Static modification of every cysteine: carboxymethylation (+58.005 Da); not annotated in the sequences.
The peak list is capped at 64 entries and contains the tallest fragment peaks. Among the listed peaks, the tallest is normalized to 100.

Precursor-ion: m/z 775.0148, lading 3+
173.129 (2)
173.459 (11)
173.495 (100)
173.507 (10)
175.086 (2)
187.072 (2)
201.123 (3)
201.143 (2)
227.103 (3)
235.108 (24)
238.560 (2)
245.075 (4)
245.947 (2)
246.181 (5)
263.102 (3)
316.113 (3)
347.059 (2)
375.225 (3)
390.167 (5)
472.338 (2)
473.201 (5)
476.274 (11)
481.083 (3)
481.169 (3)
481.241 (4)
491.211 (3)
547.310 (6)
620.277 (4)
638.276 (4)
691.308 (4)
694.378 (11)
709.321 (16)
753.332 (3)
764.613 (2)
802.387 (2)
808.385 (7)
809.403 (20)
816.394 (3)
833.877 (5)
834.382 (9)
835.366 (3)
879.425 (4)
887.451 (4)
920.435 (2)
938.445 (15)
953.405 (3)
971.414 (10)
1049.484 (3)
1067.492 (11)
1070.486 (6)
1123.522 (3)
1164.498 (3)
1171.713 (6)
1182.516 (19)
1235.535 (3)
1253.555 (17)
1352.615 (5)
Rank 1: DFPEYTFAVADEEDFATEVK - firm, 99%
Mods: none; Formula: C106H147N21O38; Mass error: +0.4 ppm; Matched intensity: 51%; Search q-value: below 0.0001; Precursor neutral mass: 2322.023 Da; Order not shown by the fragments: D1-F2, P3-A8, V19-K20
Fragment annotation: 187.072 -> int. AD | 227.103 -> int. PE | 235.108 -> a2 | 245.075 -> int. DE | 246.181 -> y2 | 263.102 -> b2 | 316.113 -> int. ADE | 375.225 -> y3 | 390.167 -> int. PEY | 476.274 -> y4 | 491.211 -> int. PEYT | 547.310 -> y5 | 694.378 -> y6 | 709.321 -> int. PEYTFA | 809.403 -> y7 | 920.435 -> y8-H2O | 938.445 -> y8 | 953.405 -> b8-H2O | 971.414 -> b8 | 1049.484 -> y9-H2O | 1067.492 -> y9 | 1070.486 -> b9 | 1123.522 -> b10-H2O | 1164.498 -> y10-H2O | 1182.516 -> y10 | 1235.535 -> y11-H2O | 1253.555 -> y11 | 1352.615 -> y12

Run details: In terms of species, the sample is from Sus scrofa. Conditions of this sample: material: vocal fold; treatment: decellularized. Digestion enzyme: trypsin. Acquisition was done on Orbitrap Fusion.